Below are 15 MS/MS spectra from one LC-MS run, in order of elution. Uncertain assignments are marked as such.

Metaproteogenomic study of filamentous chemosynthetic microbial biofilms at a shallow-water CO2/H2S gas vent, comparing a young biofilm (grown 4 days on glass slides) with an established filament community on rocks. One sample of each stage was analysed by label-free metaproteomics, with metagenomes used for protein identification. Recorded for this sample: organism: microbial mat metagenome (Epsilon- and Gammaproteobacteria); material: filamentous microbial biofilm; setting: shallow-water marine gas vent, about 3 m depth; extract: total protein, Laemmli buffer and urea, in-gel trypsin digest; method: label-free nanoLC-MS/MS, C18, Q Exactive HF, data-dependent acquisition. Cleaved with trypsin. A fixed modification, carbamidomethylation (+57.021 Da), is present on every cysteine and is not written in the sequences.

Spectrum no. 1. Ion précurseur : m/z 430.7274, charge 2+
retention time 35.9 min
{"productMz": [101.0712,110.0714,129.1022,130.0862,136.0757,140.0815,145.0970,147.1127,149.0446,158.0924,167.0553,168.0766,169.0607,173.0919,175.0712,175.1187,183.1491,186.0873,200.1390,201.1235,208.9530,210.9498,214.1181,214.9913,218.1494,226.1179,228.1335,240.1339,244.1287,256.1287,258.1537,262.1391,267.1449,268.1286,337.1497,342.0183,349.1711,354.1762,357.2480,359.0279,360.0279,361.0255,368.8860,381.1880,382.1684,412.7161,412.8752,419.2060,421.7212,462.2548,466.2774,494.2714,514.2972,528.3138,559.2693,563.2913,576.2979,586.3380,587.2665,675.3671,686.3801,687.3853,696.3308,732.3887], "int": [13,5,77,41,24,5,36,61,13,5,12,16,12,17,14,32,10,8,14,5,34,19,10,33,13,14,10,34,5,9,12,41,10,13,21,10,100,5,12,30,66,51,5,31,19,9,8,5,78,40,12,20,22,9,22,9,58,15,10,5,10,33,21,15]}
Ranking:
- QGVNISDK, confident, 99%
Order not shown by the fragments: none
Annotated peaks: a1 at 101.0712 | y1-H2O at 129.1022 | y1-NH3 at 130.0862 | y1 at 147.1127 | a2 at 158.0924 | b2-H2O at 168.0766 | b2-NH3 at 169.0607 | b2 at 186.0873 | internal-NI-CO at 200.1390 | internal-IS at 201.1235 | internal-VN at 214.1181 | internal-NI at 228.1335 | y2-H2O at 244.1287 | y2 at 262.1391 | b3-H2O at 267.1449 | b3-NH3 at 268.1286 | y3 at 349.1711 | b4-H2O at 381.1880 | b4-NH3 at 382.1684 | p-H2O++ at 421.7212 | y4 at 462.2548 | b5-H2O at 494.2714 | y5-NH3 at 559.2693 | y5 at 576.2979 | y6 at 675.3671 | b7-H2O at 696.3308 | y7 at 732.3887

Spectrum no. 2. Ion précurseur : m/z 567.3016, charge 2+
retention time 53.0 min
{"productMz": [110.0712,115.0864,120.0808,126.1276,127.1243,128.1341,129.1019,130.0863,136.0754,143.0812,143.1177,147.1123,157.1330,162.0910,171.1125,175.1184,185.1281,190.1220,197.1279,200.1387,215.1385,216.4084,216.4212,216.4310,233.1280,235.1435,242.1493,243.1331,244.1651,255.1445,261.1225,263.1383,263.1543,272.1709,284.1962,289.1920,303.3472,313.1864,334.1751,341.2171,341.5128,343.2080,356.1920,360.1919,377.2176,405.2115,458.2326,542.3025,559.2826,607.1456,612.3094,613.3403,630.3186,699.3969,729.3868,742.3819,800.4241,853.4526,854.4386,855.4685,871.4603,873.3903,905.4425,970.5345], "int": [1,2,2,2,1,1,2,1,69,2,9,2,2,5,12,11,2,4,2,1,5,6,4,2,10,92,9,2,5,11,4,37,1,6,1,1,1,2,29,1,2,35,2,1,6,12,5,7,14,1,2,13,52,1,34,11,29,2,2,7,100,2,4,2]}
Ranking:
- YVAAVATDAPR, confident, 99%
Order not shown by the fragments: none
Annotated peaks: internal-AA-CO at 115.0864 | imm(Y) at 136.0754 | internal-AA at 143.0812 | internal-VA-CO at 143.1177 | internal-VA at 171.1125 | y1 at 175.1184 | a2 at 235.1435 | internal-VAA at 242.1493 | y2-NH3 at 255.1445 | b2 at 263.1383 | y2 at 272.1709 | internal-AAVA at 313.1864 | b3 at 334.1751 | internal-VAAV at 341.2171 | y3 at 343.2080 | y7-H2O++ at 356.1920 | a4 at 377.2176 | b4 at 405.2115 | y4 at 458.2326 | y5 at 559.2826 | y6-H2O at 612.3094 | y6 at 630.3186 | y7 at 729.3868 | y8 at 800.4241 | y9-H2O at 853.4526 | y9-NH3 at 854.4386 | y9 at 871.4603 | y10 at 970.5345

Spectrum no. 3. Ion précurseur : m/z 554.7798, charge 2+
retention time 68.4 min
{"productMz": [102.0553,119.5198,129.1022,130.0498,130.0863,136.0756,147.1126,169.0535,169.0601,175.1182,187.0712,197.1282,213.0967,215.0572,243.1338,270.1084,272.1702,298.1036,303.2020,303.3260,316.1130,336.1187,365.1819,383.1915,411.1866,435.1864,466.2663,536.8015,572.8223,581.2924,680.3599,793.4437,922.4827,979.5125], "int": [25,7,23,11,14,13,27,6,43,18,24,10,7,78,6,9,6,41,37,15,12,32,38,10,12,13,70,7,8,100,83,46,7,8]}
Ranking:
- EGELVDYGVK, confident, 99%
Order not shown by the fragments: G8-V9
Annotated peaks: a1 at 102.0553 | y1-H2O at 129.1022 | y1-NH3 at 130.0863 | imm(Y) at 136.0756 | y1 at 147.1126 | b2-H2O at 169.0601 | b2 at 187.0712 | internal-EL at 243.1338 | b3-H2O at 298.1036 | y3 at 303.2020 | b3 at 316.1130 | internal-DYG at 336.1187 | b4-H2O at 411.1866 | internal-VDYG at 435.1864 | y4 at 466.2663 | y5 at 581.2924 | y6 at 680.3599 | y7 at 793.4437 | y8 at 922.4827 | y9 at 979.5125

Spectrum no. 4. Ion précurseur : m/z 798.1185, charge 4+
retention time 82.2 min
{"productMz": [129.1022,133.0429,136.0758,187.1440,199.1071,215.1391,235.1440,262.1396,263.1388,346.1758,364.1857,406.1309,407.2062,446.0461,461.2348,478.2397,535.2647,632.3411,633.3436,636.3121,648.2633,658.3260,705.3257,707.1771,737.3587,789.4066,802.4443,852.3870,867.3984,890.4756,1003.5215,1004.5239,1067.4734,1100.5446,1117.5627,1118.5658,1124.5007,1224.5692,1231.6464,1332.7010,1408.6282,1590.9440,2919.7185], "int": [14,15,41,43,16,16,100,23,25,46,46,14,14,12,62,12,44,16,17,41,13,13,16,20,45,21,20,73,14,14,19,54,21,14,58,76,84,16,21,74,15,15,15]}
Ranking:
- ASGM(ox)EGVKPGVYSEPVCTTVGSQDTTGAMTR, probable, 90%
Order not shown by the fragments: A1-V7, K8-E14, P15-V20, S22-Q23, M29-R31
Annotated peaks: imm(C(cam)) at 133.0429 | imm(Y) at 136.0758 | y3 at 407.2062 | y4 at 478.2397 | y5 at 535.2647 | y6 at 636.3121 | b7 at 648.2633 | y7 at 737.3587 | y8 at 852.3870 | y10 at 1067.4734 | y11 at 1124.5007 | b14 at 1408.6282

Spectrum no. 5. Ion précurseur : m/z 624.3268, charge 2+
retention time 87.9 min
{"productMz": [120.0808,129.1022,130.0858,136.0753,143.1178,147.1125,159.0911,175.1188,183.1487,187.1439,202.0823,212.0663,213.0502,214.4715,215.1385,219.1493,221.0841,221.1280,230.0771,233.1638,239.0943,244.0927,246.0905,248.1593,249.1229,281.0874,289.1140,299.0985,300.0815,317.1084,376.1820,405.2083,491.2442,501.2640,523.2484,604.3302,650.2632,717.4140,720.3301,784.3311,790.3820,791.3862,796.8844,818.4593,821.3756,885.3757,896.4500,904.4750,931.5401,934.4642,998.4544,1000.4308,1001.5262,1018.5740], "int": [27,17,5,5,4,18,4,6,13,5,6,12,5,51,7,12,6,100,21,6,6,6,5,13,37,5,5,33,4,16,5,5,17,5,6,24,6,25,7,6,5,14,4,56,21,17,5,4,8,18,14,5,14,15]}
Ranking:
- DNSLTILNETK, confident, 99%
Order not shown by the fragments: D1-N2, N8-E9
Annotated peaks: y1-H2O at 129.1022 | y1-NH3 at 130.0858 | y1 at 147.1125 | a2 at 202.0823 | b2-H2O at 212.0663 | b2-NH3 at 213.0502 | b2 at 230.0771 | y2 at 248.1593 | a3 at 289.1140 | b3-H2O at 299.0985 | b3-NH3 at 300.0815 | b3 at 317.1084 | y4 at 491.2442 | y5 at 604.3302 | y6 at 717.4140 | y7 at 818.4593 | y8 at 931.5401 | y9 at 1018.5740
Apparently also in the isolation window: TFLTNM(ox)FNDK [z=2] - b2 at 249.1229 | y3 at 376.1820 | y4 at 523.2484 | y6 at 784.3311 | y7 at 885.3757 | y8 at 998.4544

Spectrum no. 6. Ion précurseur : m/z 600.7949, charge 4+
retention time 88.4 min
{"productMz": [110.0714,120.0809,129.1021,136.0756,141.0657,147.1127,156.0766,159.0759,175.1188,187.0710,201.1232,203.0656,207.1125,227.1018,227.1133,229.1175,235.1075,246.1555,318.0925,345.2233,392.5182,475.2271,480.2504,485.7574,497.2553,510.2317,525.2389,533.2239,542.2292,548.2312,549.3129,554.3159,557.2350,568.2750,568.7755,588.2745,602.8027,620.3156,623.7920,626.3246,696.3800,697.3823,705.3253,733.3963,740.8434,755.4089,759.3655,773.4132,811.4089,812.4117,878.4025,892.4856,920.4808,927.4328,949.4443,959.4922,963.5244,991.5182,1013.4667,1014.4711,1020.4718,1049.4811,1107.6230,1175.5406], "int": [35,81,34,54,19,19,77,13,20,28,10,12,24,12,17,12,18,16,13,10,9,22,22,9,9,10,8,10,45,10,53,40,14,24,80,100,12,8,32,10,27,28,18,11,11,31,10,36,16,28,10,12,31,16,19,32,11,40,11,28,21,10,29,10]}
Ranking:
- LREISSSFAYAPEGHESGLAAAH, probable, 90%
Order not shown by the fragments: L1-S7, P12-E13, G14-E16, S17-A21
Annotated peaks: imm(H) at 110.0714 | imm(F) at 120.0809 | imm(Y) at 136.0756 | y1 at 156.0766 | internal-EG-CO at 159.0759 | internal-EG at 187.0710 | internal-IS at 201.1232 | internal-SF-CO at 207.1125 | internal-PE at 227.1018 | y2 at 227.1133 | internal-SF at 235.1075 | y12+++ at 392.5182 | y10++ at 475.2271 | y12++ at 588.2745 | y13++ at 623.7920 | y7 at 626.3246 | y14++ at 705.3253 | y15++ at 740.8434 | b7-H2O at 755.4089 | b7 at 773.4132 | a8 at 892.4856 | b8 at 920.4808 | y10 at 949.4443 | a9 at 963.5244 | b9 at 991.5182 | y12 at 1175.5406

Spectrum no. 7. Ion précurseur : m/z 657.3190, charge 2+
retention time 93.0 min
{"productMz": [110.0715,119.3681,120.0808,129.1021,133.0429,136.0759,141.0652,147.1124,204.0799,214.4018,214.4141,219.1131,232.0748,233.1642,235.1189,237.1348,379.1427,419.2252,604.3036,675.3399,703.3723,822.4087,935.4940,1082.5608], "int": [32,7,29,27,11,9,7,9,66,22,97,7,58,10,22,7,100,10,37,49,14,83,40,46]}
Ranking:
- CAFLFAGQGSQK, confident, 99%
Order not shown by the fragments: C1-A2, G7-Q8, G9-Q11
Annotated peaks: imm(F) at 120.0808 | y1-H2O at 129.1021 | a1 at 133.0429 | y1 at 147.1124 | a2 at 204.0799 | internal-AF at 219.1131 | b2 at 232.0748 | b3 at 379.1427 | y4 at 419.2252 | y6 at 604.3036 | y7 at 675.3399 | y8 at 822.4087 | y9 at 935.4940 | y10 at 1082.5608

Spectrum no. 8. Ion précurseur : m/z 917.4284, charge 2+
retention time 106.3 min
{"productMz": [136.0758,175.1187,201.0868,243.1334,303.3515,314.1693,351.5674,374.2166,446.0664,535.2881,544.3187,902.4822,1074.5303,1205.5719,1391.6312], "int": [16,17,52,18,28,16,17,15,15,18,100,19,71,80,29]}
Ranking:
- AEIEGEMGDMQVGLQAR, confident, 99%
Order not shown by the fragments: A1-E2, G5-E6, G8-D9, M10-V12, G13-L14, Q15-A16
Annotated peaks: y1 at 175.1187 | b2 at 201.0868 | internal-EI at 243.1334 | b3 at 314.1693 | y3 at 374.2166 | y5 at 544.3187 | y8 at 902.4822 | y10 at 1074.5303 | y11 at 1205.5719 | y13 at 1391.6312

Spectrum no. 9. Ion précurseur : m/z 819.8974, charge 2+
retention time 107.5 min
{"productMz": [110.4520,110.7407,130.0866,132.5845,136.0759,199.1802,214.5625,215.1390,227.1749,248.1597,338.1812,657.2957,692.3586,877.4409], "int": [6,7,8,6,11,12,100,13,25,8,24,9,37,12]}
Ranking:
- ILADM(ox)AMNAPEAFTK, possible, 50%
- ILADMAM(ox)NAPEAFTK, possible, 40%
The peaks do not settle the modification site.
Annotated peaks for the leading candidate: y1-NH3 at 130.0866 | a2 at 199.1802 | b2 at 227.1749 | y2 at 248.1597 | y6 at 692.3586 | y8 at 877.4409

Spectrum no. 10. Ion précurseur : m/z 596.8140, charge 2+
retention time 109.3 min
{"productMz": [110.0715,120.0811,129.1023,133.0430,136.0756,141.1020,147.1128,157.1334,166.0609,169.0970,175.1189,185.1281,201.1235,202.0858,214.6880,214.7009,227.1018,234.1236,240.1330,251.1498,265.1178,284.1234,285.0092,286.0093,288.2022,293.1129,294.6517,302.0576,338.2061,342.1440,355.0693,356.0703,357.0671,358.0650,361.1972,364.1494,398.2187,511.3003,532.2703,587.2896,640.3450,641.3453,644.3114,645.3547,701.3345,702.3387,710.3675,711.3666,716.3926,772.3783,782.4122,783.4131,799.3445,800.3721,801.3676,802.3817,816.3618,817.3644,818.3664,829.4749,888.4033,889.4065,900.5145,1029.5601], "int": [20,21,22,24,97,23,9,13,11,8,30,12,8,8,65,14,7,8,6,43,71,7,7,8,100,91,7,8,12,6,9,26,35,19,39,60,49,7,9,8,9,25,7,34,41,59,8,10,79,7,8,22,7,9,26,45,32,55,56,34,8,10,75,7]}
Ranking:
- YEALAIEDIR, confident, 99%
Order not shown by the fragments: E7-D8
Annotated peaks: imm(Y) at 136.0756 | internal-AL-CO at 157.1334 | y1 at 175.1189 | internal-AL at 185.1281 | a2 at 265.1178 | y2 at 288.2022 | b2 at 293.1129 | b3 at 364.1494 | y4 at 532.2703 | y5 at 645.3547 | y6 at 716.3926 | y7 at 829.4749 | y8 at 900.5145 | y9 at 1029.5601

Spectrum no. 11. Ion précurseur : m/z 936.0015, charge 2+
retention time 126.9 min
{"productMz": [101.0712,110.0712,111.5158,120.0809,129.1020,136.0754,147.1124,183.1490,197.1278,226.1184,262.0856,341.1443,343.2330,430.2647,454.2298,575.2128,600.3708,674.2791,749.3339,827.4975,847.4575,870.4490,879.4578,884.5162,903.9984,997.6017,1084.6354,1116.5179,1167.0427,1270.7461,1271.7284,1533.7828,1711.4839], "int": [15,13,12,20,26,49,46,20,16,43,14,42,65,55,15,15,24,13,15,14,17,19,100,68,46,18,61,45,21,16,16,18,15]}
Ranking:
- IPQDM(ox)SVSLGNLGLSPVK, confident, 99%
Order not shown by the fragments: P2-D4, S6-V7, N11-L12, G13-L14, P16-V17
Annotated peaks: imm(Q) at 101.0712 | y1-H2O at 129.1020 | y1 at 147.1124 | a2 at 183.1490 | internal-PV at 197.1278 | internal-PQ at 226.1184 | internal-PQD at 341.1443 | y3 at 343.2330 | y4 at 430.2647 | b4 at 454.2298 | internal-PQDM(ox)S at 575.2128 | y6 at 600.3708 | internal-PQDM(ox)SV at 674.2791 | y8 at 827.4975 | y17-CH4SO++ at 847.4575 | y17-H2O++ at 870.4490 | y17++ at 879.4578 | y9 at 884.5162 | p-CH4SO++ at 903.9984 | y10 at 997.6017 | y11 at 1084.6354 | y13 at 1270.7461

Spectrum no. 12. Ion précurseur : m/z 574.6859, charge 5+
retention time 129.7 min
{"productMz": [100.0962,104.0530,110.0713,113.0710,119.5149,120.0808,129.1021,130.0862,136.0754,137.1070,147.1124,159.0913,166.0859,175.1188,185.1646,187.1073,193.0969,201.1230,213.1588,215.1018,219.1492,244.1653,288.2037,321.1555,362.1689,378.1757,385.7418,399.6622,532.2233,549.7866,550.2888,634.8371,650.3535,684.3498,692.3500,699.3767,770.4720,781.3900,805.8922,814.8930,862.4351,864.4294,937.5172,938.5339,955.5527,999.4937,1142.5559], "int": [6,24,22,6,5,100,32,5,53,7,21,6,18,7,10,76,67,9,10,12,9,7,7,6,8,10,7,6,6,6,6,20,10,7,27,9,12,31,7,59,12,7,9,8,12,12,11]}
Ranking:
- KITSYGMFVDVGGMDGLVHYSQISHK, probable, 90%
Order not shown by the fragments: K1-G6, F8-D10, G12-M14, G16-L17, S21-H25
Annotated peaks: imm(M) at 104.0530 | imm(H) at 110.0713 | imm(F) at 120.0808 | y1-H2O at 129.1021 | y1-NH3 at 130.0862 | imm(Y) at 136.0754 | y1 at 147.1124 | internal-LV-CO at 185.1646 | internal-VD-CO at 187.1073 | internal-IS at 201.1230 | internal-LV at 213.1588 | internal-VD at 215.1018 | internal-FVD at 362.1689 | y9++ at 549.7866 | y9++ iso1 at 550.2888 | y11++ at 634.8371 | b6 at 650.3535 | y12++ at 692.3500 | y6 at 699.3767 | b7 at 781.3900 | y15-H2O++ at 805.8922 | y15++ at 814.8930 | y7 at 862.4351 | y16++ at 864.4294 | y8 at 999.4937 | b10 at 1142.5559

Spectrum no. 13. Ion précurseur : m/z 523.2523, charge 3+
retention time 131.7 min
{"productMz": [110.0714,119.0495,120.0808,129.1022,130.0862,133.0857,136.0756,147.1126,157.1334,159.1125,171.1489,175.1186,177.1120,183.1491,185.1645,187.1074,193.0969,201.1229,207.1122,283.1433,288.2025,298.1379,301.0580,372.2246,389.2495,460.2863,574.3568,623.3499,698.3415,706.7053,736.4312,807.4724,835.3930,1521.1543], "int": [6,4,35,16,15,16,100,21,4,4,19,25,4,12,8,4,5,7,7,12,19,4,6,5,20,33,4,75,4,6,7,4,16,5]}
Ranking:
- YFGYDDAIYATLR, confident, 99%
Order not shown by the fragments: Y1-D6
Annotated peaks: imm(F) at 120.0808 | imm(Y) at 136.0756 | y1 at 175.1186 | a2 at 283.1433 | y2 at 288.2025 | y3-NH3 at 372.2246 | y3 at 389.2495 | y4 at 460.2863 | y5 at 623.3499 | y6 at 736.4312 | y7 at 807.4724

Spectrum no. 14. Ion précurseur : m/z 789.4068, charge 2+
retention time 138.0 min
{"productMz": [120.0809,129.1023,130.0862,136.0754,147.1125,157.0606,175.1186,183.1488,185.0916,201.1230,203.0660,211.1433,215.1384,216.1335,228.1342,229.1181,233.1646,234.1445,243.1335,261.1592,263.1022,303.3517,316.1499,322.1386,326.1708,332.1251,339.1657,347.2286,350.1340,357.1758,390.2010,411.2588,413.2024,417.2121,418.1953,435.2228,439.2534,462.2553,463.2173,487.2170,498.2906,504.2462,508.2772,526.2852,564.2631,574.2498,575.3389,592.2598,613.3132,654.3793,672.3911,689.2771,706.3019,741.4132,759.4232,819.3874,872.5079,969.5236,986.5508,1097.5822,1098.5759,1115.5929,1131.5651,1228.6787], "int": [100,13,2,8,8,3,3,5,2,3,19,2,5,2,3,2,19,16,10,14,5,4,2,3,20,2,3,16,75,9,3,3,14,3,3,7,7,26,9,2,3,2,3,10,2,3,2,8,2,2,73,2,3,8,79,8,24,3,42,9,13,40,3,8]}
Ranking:
- SDFLENLSPIDLSK, confident, 99%
Order not shown by the fragments: S1-D2
Annotated peaks: imm(F) at 120.0809 | y1-H2O at 129.1023 | y1-NH3 at 130.0862 | y1 at 147.1125 | internal-PI-CO at 183.1488 | internal-SP at 185.0916 | internal-LS at 201.1230 | b2 at 203.0660 | internal-PI at 211.1433 | internal-LE-CO at 215.1384 | y2-H2O at 216.1335 | internal-NL at 228.1342 | internal-ID at 229.1181 | internal-FL-CO at 233.1646 | y2 at 234.1445 | internal-LE at 243.1335 | internal-FL at 261.1592 | internal-DF at 263.1022 | internal-DLS at 316.1499 | a3 at 322.1386 | internal-PID at 326.1708 | b3-H2O at 332.1251 | internal-LEN-H2O at 339.1657 | y3 at 347.2286 | b3 at 350.1340 | internal-LEN at 357.1758 | internal-FLE at 390.2010 | internal-LSPI at 411.2588 | internal-SPID at 413.2024 | a4 at 435.2228 | internal-PIDL at 439.2534 | y4 at 462.2553 | b4 at 463.2173 | internal-FLEN at 504.2462 | internal-PIDLS at 526.2852 | a5 at 564.2631 | b5-H2O at 574.2498 | y5 at 575.3389 | b5 at 592.2598 | y6-H2O at 654.3793 | y6 at 672.3911 | b6-NH3 at 689.2771 | b6 at 706.3019 | y7-H2O at 741.4132 | y7 at 759.4232 | b7 at 819.3874 | y8 at 872.5079 | y9-NH3 at 969.5236 | y9 at 986.5508 | y10-H2O at 1097.5822 | y10-NH3 at 1098.5759 | y10 at 1115.5929 | y11 at 1228.6787

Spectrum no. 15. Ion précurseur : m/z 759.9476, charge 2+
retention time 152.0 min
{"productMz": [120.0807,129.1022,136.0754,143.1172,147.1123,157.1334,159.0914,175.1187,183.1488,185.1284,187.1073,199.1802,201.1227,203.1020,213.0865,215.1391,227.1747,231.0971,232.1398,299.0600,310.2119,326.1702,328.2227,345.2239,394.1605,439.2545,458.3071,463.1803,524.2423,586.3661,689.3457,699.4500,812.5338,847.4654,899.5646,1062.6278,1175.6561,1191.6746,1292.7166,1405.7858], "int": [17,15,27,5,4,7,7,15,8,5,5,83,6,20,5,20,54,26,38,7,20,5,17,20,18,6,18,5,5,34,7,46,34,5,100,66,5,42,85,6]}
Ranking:
- ILTEYSLLQLLGR, confident, 99%
Order not shown by the fragments: none
Annotated peaks: imm(Y) at 136.0754 | y1 at 175.1187 | a2 at 199.1802 | internal-SL at 201.1227 | internal-TE-CO at 203.1020 | internal-TE-H2O at 213.0865 | internal-LT at 215.1391 | b2 at 227.1747 | internal-TE at 231.0971 | y2 at 232.1398 | b3-H2O at 310.2119 | b3 at 328.2227 | y3 at 345.2239 | internal-TEY at 394.1605 | b4-H2O at 439.2545 | y4 at 458.3071 | y5 at 586.3661 | b6-H2O at 689.3457 | y6 at 699.4500 | y7 at 812.5338 | y8 at 899.5646 | y9 at 1062.6278 | y10 at 1191.6746 | y11 at 1292.7166